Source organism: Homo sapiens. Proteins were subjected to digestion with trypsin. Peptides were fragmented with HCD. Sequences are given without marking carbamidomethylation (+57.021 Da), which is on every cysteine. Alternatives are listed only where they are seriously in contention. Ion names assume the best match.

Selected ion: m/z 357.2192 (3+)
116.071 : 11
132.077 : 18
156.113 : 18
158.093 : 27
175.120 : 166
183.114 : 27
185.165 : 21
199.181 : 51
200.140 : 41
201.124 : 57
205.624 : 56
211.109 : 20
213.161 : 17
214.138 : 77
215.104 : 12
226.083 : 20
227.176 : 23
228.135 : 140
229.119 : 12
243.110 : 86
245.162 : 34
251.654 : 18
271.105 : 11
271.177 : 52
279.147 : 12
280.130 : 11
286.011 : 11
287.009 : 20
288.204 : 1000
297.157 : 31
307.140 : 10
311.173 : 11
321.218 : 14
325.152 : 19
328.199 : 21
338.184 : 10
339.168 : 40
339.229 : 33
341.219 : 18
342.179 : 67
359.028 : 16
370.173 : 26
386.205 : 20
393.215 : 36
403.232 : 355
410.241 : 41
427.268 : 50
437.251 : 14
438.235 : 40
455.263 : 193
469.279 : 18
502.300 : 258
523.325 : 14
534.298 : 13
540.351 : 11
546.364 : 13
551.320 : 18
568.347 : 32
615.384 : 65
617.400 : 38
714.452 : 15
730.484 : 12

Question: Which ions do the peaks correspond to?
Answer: 158.09 (y1-NH3), 175.12 (y1), 185.17 (internal VL-CO), 200.14 (a2), 201.12 (internal DI-CO), 211.11 (b2-NH3), 213.16 (internal VL), 215.10 (internal VD), 228.14 (b2), 229.12 (internal DI), 243.11 (internal NQ), 251.65 (y4++), 271.18 (y2-NH3), 288.20 (y2), 328.20 (a3), 338.18 (b3-H2O), 339.17 (b3-NH3), 341.22 (internal QVL), 342.18 (internal NQV), 386.21 (y3-NH3), 403.23 (y3), 427.27 (a4), 437.25 (b4-H2O), 438.24 (b4-NH3), 455.26 (b4), 502.30 (y4), 540.35 (a5), 551.32 (b5-NH3), 568.35 (b5), 615.38 (y5), 714.45 (y6)

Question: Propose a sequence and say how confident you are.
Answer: LNQVLVDIR
Estimated confidence: confident

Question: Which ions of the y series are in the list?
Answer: y1, y2, y3, y4, y5 and y6.

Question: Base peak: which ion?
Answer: The ion at m/z 288.204 is y2, corresponding to the last 2 residues (IR), charge 1+.